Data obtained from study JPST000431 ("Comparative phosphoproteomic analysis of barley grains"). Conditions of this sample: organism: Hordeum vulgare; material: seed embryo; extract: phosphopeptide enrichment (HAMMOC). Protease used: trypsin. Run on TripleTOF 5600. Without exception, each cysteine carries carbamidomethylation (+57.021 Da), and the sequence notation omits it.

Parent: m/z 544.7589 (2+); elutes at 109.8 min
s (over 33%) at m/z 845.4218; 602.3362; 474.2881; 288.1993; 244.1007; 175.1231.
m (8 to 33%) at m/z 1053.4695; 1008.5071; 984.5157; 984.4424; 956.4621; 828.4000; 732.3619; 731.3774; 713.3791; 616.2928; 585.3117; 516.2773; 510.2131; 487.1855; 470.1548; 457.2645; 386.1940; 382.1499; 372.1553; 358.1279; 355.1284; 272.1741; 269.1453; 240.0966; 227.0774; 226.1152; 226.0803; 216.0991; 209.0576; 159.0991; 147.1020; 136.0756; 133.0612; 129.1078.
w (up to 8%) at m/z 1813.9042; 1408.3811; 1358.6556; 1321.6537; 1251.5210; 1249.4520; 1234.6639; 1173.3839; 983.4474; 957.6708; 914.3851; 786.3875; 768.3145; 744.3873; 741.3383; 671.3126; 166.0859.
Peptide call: DQNEQWIR (prob. 0.99)
Modified residues: none; Chemical formula: C46H69N15O16; Monoisotopic mass: 1087.5047 Da; Precursor mass error: -1.3 ppm; Matched intensity: 48%; Bond coverage: 6 of 7; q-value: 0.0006
Labelled peaks: a2 216.0991, b2-18 226.0803, y2 288.1993, b3 358.1279, y3-17 457.2645, b4-17 470.1548, y3 474.2881, b4 487.1855, y4-17 585.3117, y4 602.3362, y5-18 713.3791, y5 731.3774, y6-17 828.4000, y6 845.4218, b7 914.3851, y7-17 956.4621